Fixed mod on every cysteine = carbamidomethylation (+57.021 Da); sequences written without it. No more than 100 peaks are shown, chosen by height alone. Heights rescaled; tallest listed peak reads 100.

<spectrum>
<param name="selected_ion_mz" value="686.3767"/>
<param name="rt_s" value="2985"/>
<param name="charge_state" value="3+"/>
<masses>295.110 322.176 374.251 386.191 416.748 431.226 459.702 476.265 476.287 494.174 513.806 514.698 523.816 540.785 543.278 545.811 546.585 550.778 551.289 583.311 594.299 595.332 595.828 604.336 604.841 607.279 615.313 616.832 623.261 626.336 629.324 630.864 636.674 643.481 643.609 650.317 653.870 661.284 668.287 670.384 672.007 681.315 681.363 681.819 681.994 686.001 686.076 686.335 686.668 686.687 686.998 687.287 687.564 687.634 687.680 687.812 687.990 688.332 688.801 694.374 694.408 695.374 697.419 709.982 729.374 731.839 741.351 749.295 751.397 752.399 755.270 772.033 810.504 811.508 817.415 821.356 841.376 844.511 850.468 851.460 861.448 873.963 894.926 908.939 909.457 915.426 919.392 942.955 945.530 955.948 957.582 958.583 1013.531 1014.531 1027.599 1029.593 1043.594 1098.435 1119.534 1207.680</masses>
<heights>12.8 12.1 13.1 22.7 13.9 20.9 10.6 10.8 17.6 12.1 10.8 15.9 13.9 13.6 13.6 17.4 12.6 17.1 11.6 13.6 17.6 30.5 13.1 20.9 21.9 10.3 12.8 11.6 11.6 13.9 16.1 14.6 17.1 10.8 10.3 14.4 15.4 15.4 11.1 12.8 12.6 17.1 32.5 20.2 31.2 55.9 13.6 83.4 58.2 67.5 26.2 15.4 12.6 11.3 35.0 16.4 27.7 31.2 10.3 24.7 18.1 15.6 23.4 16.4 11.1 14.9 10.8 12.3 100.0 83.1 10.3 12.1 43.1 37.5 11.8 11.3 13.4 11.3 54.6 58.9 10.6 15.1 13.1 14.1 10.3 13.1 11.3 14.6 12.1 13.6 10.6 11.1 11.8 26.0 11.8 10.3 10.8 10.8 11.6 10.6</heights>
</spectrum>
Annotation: 751.397 is y7, 752.399 is y7 isotope, 850.468 is y8, 810.504 is b8, 811.508 is b8 isotope, 595.332 is b11-H2O²⁺, 694.374 is y6, 697.419 is b7, 604.841 is b11²⁺ isotope, 604.336 is b11²⁺, 550.778 is y10²⁺, 695.374 is y6 isotope, 653.870 is b12²⁺, 595.828 is b11-H2O²⁺ isotope, 615.313 is y11-H2O²⁺, 1013.531 is y9, 1027.599 is b10-NH3, 958.583 is b9 isotope, 476.265 is y4, 513.806 is b10-H2O²⁺, 957.582 is b9, 1207.680 is b11
Call: VKEGAVLIFSYVGFASIEK (0.90)
Explained intensity: 29%
Cleavages seen: 8 of 18
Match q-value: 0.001
Precursor neutral mass: 2056.108 Da

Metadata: Material from Flavobacterium sp. F52 was analysed. Conditions of this sample: strain: DSM2064 (UW101); material: whole cells; medium: minimal A medium with xyloglucan. The proteins underwent trypsin digestion. Source instrument: Orbitrap Fusion.